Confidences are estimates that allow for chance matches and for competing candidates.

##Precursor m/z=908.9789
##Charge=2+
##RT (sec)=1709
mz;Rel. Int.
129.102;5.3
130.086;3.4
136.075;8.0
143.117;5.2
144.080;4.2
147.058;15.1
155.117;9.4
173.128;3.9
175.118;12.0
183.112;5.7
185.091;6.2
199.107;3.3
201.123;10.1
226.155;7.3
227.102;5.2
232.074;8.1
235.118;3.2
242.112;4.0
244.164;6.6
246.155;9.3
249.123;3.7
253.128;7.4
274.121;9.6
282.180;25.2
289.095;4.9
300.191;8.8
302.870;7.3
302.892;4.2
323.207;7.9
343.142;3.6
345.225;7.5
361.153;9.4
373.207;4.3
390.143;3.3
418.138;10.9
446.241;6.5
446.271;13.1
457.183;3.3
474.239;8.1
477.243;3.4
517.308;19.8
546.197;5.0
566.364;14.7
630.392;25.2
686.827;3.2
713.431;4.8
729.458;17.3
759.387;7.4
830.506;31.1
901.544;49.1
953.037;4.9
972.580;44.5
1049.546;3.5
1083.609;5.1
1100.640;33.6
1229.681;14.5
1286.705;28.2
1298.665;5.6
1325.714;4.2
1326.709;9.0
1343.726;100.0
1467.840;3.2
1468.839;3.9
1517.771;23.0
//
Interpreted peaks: none
First choice: none found

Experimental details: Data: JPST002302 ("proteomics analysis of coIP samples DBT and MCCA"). Sample organism: Mus musculus. Conditions of this sample: genotype: wild type; treatment: anti-MCCA antibody pull-down. Digestion was done with trypsin. Recorded with HCD fragmentation (instrument: Q Exactive).